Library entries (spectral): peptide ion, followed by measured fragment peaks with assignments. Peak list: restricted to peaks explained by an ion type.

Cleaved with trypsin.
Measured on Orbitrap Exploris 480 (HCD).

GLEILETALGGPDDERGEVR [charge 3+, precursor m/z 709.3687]
#1 102.06; 7.1 (imm E)
#2 143.12; 45.8 (a2)
#3 171.11; 44.0 (b2)
#4 175.12; 16.2 (y1)
#5 215.14; 9.3 (LE-CO internal)
#6 227.18; 3.8 (IL internal)
#7 243.14; 10.2 (LE internal)
#8 274.19; 22.0 (y2)
#9 300.16; 48.6 (b3)
#10 373.20; 11.4 (y6 2+)
#11 385.25; 6.2 (a4)
#12 413.24; 16.7 (b4)
#13 430.72; 6.2 (y7 2+)
#14 565.27; 19.1 (y10 2+)
#15 593.78; 51.0 (y11 2+)
#16 650.32; 34.8 (y12 2+)
#17 685.84; 27.7 (y13 2+)
#18 736.37; 64.8 (y14 2+)
#19 745.40; 9.6 (y6)
#20 791.88; 18.2 (y15-H2O 2+)
#21 800.89; 90.2 (y15 2+)
#22 809.44; 5.6 (b8-H2O)
#23 827.46; 3.8 (b8)
#24 848.43; 10.0 (y16-H2O 2+)
#25 857.43; 100.0 (y16 2+)
#26 860.42; 3.9 (y7)
#27 913.97; 32.7 (y17 2+)
#28 978.50; 21.9 (y18 2+)
#29 1169.53; 4.8 (y11-NH3)
Match confidence: firm, 99%

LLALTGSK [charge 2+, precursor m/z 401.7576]
#1 129.10; 6.0 (y1-H2O)
#2 130.09; 1.8 (y1-NH3)
#3 147.11; 5.0 (y1)
#4 157.13; 3.1 (LA-CO internal)
#5 185.13; 3.0 (LA internal)
#6 199.18; 66.8 (a2)
#7 227.18; 25.2 (b2)
#8 234.15; 5.2 (y2)
#9 246.11; 2.0 (TGS internal)
#10 291.17; 11.0 (y3)
#11 298.21; 2.8 (b3)
#12 392.22; 21.7 (y4)
#13 505.30; 15.8 (y5)
#14 558.33; 5.9 (y6-H2O)
#15 576.34; 100.0 (y6)
#16 671.41; 2.4 (y7-H2O)
#17 689.42; 29.8 (y7)
Match confidence: firm, 99%

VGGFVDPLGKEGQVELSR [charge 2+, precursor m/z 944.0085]
#1 120.08; 4.9 (imm F)
#2 129.10; 3.2 (a2)
#3 175.12; 5.8 (y1)
#4 177.10; 2.3 (GF-CO internal)
#5 183.15; 2.3 (PL-CO internal)
#6 186.13; 2.4 (a3)
#7 205.10; 2.9 (GF internal)
#8 211.15; 3.0 (PL internal)
#9 214.12; 5.5 (b3)
#10 262.12; 5.8 (GGF internal)
#11 262.15; 4.4 (y2)
#12 333.19; 25.3 (a4)
#13 361.19; 27.8 (b4)
#14 375.24; 7.1 (y3)
#15 396.26; 5.3 (PLGK internal)
#16 419.20; 3.7 (GFVD internal)
#17 432.26; 10.2 (a5)
#18 460.26; 7.4 (b5)
#19 504.28; 6.9 (y4)
#20 547.29; 4.8 (a6)
#21 551.80; 4.8 (y10 2+)
#22 557.27; 3.3 (b6-H2O)
#23 575.29; 28.4 (b6)
#24 603.35; 5.1 (y5)
#25 608.34; 2.8 (y11 2+)
#26 656.87; 83.0 (y12 2+)
#27 705.38; 2.8 (y13-H2O 2+)
#28 714.38; 23.2 (y13 2+)
#29 763.92; 9.2 (y14 2+)
#30 785.42; 7.9 (b8)
#31 788.43; 19.8 (y7)
#32 837.45; 5.3 (y15 2+)
#33 842.45; 4.8 (b9)
#34 865.96; 14.8 (y16 2+)
#35 894.48; 13.2 (y17 2+)
#36 917.47; 23.4 (y8)
#37 935.00; 9.7 (p-H2O 2+)
#38 970.54; 2.5 (b10)
#39 1045.57; 10.9 (y9)
#40 1099.59; 5.3 (b11)
#41 1102.59; 35.5 (y10)
#42 1215.68; 8.4 (y11)
#43 1295.71; 3.5 (y12-NH3)
#44 1312.73; 100.0 (y12)
#45 1410.73; 2.7 (y13-NH3)
#46 1427.76; 30.9 (y13)
#47 1512.78; 2.2 (b15)
#48 1526.83; 7.7 (y14)
Match confidence: firm, 99%

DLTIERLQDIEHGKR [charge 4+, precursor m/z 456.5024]
#1 102.06; 3.3 (imm E)
#2 110.07; 10.0 (imm H)
#3 175.12; 11.0 (y1)
#4 187.15; 26.2 (LT-CO internal)
#5 197.13; 2.1 (LT-H2O internal)
#6 201.12; 100.0 (a2)
#7 215.14; 6.4 (LT internal)
#8 229.12; 15.0 (b2)
#9 249.15; 18.8 (y4 2+)
#10 304.67; 4.5 (y5-H2O 2+)
#11 312.16; 2.3 (b3-H2O)
#12 313.67; 3.9 (y5 2+)
#13 330.17; 2.0 (b3)
#14 360.24; 16.6 (y3)
#15 370.22; 15.7 (y6 2+)
#16 417.90; 3.7 (y10 3+)
#17 452.00; 7.5 (p-H2O 4+)
#18 452.25; 6.6 (p-NH3 4+)
#19 460.92; 20.8 (y11 3+)
#20 497.30; 21.5 (y4)
#21 498.61; 31.0 (y12 3+)
#22 532.30; 79.2 (y13 3+)
#23 608.34; 1.8 (p 3+)
#24 626.34; 20.9 (y5)
#25 681.87; 3.5 (y11-H2O 2+)
#26 682.36; 5.5 (y11-NH3 2+)
#27 690.87; 30.5 (y11 2+)
#28 739.43; 3.3 (y6)
#29 747.42; 5.8 (y12 2+)
#30 747.91; 6.1 (y12 2+ iso1)
#31 854.45; 3.9 (y7)
Match confidence: firm, 99%

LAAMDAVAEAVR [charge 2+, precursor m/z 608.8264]
#1 104.05; 25.4 (imm M)
#2 157.13; 35.9 (a2)
#3 175.12; 22.0 (y1)
#4 185.13; 72.3 (b2)
#5 256.17; 48.6 (b3)
#6 318.12; 15.4 (AMD internal)
#7 345.23; 7.8 (y3)
#8 389.15; 9.6 (AAMD internal)
#9 474.27; 12.7 (y4)
#10 545.31; 62.2 (y5)
#11 644.38; 41.3 (y6)
#12 654.33; 7.3 (b7-H2O)
#13 715.41; 52.0 (y7)
#14 830.44; 100.0 (y8)
#15 961.48; 61.9 (y9)
#16 1032.52; 76.8 (y10)
#17 1103.56; 26.8 (y11)
Match confidence: firm, 99%

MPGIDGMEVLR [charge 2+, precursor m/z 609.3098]
#1 104.05; 32.0 (imm M)
#2 155.08; 18.3 (PG internal)
#3 175.12; 8.5 (y1)
#4 201.11; 8.7 (a2)
#5 229.10; 8.2 (b2)
#6 268.17; 10.2 (PGI internal)
#7 286.12; 16.0 (b3)
#8 371.21; 10.4 (a4)
#9 383.19; 16.7 (PGID internal)
#10 387.27; 3.9 (y3)
#11 399.21; 3.7 (b4)
#12 516.32; 6.5 (y4)
#13 534.78; 5.3 (y10-H2O 2+)
#14 543.79; 100.0 (y10 2+)
#15 647.35; 4.5 (y5)
#16 704.38; 43.8 (y6)
#17 819.41; 66.6 (y7)
#18 932.49; 18.4 (y8)
#19 989.51; 67.5 (y9)
#20 1086.57; 32.8 (y10)
Match confidence: firm, 99%